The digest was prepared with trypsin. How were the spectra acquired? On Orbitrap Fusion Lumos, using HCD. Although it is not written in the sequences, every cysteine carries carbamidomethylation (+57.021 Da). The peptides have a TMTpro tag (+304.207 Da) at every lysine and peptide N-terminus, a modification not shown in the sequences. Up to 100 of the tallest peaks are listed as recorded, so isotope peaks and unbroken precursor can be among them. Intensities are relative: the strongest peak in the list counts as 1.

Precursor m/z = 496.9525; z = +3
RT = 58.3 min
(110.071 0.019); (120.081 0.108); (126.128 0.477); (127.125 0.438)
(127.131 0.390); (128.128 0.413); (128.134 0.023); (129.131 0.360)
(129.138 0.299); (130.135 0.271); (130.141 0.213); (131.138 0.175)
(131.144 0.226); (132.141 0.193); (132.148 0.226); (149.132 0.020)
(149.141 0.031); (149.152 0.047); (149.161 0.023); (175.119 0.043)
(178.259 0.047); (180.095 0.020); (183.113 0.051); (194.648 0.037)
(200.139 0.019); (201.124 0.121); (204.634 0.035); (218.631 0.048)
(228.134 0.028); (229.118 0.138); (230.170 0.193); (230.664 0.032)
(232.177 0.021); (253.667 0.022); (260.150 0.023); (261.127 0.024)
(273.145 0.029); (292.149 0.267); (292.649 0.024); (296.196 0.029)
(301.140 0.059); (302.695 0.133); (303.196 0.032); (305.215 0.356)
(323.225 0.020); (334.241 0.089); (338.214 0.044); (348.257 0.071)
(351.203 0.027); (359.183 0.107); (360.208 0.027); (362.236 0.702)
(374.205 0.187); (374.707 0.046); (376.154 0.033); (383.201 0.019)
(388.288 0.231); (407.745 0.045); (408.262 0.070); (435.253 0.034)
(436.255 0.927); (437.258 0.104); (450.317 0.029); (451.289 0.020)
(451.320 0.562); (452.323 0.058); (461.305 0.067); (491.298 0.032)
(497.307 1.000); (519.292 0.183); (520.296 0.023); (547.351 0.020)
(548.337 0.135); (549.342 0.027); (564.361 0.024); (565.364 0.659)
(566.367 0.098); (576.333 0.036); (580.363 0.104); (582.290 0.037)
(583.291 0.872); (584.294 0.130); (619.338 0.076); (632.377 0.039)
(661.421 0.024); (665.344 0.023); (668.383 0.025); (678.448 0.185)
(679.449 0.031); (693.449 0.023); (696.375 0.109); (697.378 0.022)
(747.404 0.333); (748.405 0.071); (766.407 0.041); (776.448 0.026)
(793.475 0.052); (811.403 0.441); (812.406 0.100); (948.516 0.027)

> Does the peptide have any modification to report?
Yes; oxidation on M2.

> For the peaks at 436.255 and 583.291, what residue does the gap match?
Difference 147.036, in line with methionine (M) with oxidation (residue mass 147.035).

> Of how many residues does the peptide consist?
Peptide length = 7 residues.

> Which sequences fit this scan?
1) MM(ox)LDLNK (99%)

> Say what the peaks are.
451.320 -> y1, 565.364 -> y2, 678.448 -> y3, 793.475 -> y4, 436.255 -> b1, 583.291 -> b2, 696.375 -> b3, 811.403 -> b4, 547.351 -> y2-H2O, 548.337 -> y2-NH3, 661.421 -> y3-NH3, 776.448 -> y4-NH3, 519.292 -> b2-CH4SO, 632.377 -> b3-CH4SO, 747.404 -> b4-CH4SO, 408.262 -> a1, 668.383 -> a3, 200.139 -> internal LN-CO, 201.124 -> internal LD-CO, 228.134 -> internal LN, 229.118 -> internal LD, 261.127 -> internal M(ox)L, 376.154 -> internal M(ox)LD, 305.215 -> whole tag, 126.128 -> reporter, 127.125 -> reporter, 127.131 -> reporter, 128.128 -> reporter, 128.134 -> reporter, 129.131 -> reporter, 129.138 -> reporter, 130.135 -> reporter, 130.141 -> reporter, 131.138 -> reporter, 131.144 -> reporter, 132.141 -> reporter, 132.148 -> reporter, 437.258 -> b1 isotope, 452.323 -> y1 isotope, 520.296 -> b2-CH4SO isotope, 549.342 -> y2-NH3 isotope, 566.367 -> y2 isotope, 584.294 -> b2 isotope, 679.449 -> y3 isotope, 697.378 -> b3 isotope, 748.405 -> b4-CH4SO isotope, 812.406 -> b4 isotope

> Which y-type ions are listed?
y1, y2, y3 and y4.

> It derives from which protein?
Trifunctional enzyme subunit beta, mitochondrial (Hadhb, Q99JY0), residues 183 to 189.

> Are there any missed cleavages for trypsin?
None present.

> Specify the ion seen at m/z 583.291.
The signal at m/z 583.291 corresponds to b2, namely the first 2 residues (MM), charge 1+.